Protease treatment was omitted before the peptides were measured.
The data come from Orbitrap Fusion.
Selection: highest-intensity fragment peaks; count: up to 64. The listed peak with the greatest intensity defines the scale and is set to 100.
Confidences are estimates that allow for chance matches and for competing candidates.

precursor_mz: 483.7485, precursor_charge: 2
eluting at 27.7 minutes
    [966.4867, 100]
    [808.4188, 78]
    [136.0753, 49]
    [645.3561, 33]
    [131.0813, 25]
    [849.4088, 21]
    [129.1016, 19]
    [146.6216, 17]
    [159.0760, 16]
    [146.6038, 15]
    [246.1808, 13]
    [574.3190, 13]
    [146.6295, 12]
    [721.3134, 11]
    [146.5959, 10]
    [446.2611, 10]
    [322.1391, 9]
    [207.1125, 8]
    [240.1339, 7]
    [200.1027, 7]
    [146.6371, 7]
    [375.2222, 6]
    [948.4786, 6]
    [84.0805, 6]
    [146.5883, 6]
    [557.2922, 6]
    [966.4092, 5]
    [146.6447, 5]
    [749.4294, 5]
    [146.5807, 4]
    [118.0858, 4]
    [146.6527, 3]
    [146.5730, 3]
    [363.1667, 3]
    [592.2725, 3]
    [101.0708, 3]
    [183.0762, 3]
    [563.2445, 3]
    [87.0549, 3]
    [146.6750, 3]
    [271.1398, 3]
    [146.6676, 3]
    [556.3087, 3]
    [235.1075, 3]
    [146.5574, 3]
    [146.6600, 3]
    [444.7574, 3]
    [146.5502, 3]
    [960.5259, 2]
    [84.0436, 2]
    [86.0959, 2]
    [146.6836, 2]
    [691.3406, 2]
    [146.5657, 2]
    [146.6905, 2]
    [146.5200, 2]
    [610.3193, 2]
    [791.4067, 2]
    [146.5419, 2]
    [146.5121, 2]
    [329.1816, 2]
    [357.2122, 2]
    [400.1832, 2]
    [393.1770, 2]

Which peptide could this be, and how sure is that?
SAYAQAEKV (confidence 0.99)

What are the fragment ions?
imm E-H2O (84.0436), imm K-NH3 (84.0805), imm Q (101.0708), y1 (118.0858), a2 (131.0813), imm Y (136.0753), b2 (159.0760), internal-AQ (200.1027), internal-AY-CO (207.1125), internal-AY (235.1075), y2 (246.1808), internal-AQA (271.1398), b3 (322.1391), internal-AEK (329.1816), y3-H2O (357.2122), internal-YAQ (363.1667), y3 (375.2222), b4 (393.1770), internal-AQAE (400.1832), y4 (446.2611), y5-H2O (556.3087), y5-NH3 (557.2922), y5 (574.3190), b6 (592.2725), y6 (645.3561), b7 (721.3134), y7 (808.4188), b8 (849.4088), prec (966.4867)